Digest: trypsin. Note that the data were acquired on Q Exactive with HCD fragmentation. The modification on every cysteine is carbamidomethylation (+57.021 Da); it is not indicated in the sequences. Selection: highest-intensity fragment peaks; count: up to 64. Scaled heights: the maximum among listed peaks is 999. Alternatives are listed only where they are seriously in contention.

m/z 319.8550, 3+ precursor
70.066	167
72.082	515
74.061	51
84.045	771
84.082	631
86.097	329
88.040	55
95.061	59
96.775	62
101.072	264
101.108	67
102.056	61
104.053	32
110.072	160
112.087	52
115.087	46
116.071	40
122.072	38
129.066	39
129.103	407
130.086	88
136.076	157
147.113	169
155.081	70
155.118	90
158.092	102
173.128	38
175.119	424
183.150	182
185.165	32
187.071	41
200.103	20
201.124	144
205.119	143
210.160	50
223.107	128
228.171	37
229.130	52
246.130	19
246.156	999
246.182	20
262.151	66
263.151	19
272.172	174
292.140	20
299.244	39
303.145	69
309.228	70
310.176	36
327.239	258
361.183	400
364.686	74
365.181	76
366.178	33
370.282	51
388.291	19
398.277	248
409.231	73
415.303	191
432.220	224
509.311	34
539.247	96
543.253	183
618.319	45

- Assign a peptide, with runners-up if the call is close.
  #1 KVVAQADAR (prob. 0.99)

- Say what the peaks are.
  72.08 -> immonium V, 84.05 -> immonium Q-NH3, 84.08 -> immonium K-NH3, 88.04 -> immonium D, 101.07 -> immonium Q, 101.11 -> a1, 112.09 -> immonium R-NH3, 155.12 -> b3-H2O^2, 158.09 -> y1-NH3, 175.12 -> y1, 187.07 -> internal AD, 200.10 -> internal AQ, 210.16 -> b2-H2O, 228.17 -> b2, 229.13 -> y2-NH3, 246.16 -> y2, 299.24 -> a3, 309.23 -> b3-H2O, 327.24 -> b3, 361.18 -> y3, 370.28 -> a4, 398.28 -> b4, 432.22 -> y4, 509.31 -> b5-NH3, 543.25 -> y5-NH3

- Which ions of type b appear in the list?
  b2, b3 and b4.